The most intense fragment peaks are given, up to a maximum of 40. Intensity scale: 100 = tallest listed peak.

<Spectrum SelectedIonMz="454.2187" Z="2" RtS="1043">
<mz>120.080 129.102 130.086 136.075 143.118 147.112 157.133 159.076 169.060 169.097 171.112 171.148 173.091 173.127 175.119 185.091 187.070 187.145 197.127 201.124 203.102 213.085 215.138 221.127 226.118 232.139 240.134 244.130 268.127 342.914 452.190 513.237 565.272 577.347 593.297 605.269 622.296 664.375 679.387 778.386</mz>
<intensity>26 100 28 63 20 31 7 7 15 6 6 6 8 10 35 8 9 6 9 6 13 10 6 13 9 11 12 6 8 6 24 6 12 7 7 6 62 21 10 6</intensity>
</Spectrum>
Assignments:
622.296: y5
175.119: y1
452.190: y3
169.060: b2-H2O
565.272: y4
187.070: b2
268.127: b3-H2O
159.076: a2
605.269: y5-NH3
778.386: y7
Candidates: {"EGVGLNM(diox)R": 0.90}
Calculated mass: 906.4229 Da; Precursor mass error: -0.1 ppm; Share of listed intensity explained: 28%

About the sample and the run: The sample comes from Arabidopsis thaliana. Proteins were cut into peptides with trypsin. Fragment spectra were generated by HCD and measured on Orbitrap Exploris 480.